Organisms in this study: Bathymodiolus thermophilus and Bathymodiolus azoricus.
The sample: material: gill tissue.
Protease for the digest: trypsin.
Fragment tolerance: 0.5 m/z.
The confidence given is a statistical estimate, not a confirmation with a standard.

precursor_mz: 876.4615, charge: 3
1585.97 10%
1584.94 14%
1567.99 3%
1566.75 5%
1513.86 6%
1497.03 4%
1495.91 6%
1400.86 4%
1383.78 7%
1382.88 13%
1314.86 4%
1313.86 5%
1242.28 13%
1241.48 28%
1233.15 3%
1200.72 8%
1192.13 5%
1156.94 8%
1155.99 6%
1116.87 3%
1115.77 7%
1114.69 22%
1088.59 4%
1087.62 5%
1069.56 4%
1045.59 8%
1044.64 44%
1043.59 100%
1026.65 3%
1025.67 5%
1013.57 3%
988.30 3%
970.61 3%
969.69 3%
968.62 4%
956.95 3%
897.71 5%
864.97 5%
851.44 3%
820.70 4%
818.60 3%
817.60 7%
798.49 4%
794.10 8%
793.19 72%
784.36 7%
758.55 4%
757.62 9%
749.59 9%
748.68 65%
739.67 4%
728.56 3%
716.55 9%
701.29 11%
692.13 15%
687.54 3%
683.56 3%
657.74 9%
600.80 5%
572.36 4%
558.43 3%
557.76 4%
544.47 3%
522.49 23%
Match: IETDIDATEVILSLAPETN[+0.9840]GQVAVK (confidence 80%); or IETDIDATEVILSLAPETNGQ[+0.9840]VAVK (confidence 10%)
Same sequence; the site is what is uncertain.
Precursor neutral mass: 2626.363 Da
Assigned peaks, taking the likeliest candidate:
544.47  y5
716.55  y7
817.60  y8
1043.59  y10
522.49  y10(2+)
1114.69  y11
820.70  y16(2+)
572.36  b5
687.54  b6
1087.62  b10
1200.72  b11
1313.86  b12
1400.86  b13
701.29  b13(2+)
1513.86  b14
757.62  b14(2+)
1584.94  b15
793.19  b15(2+)
1241.48  b24(2+)
1025.67  y10-H2O
1069.56  b10-H2O
1382.88  b13-H2O
692.13  b13-H2O(2+)
1495.91  b14-H2O
748.68  b14-H2O(2+)
657.74  b12(2+) or y13(2+)
818.60  y8+i
1044.64  y10+i
1088.59  b10+i
1115.77  y11+i
1383.78  b13-H2O+i
1497.03  b14-H2O+i
1585.97  b15+i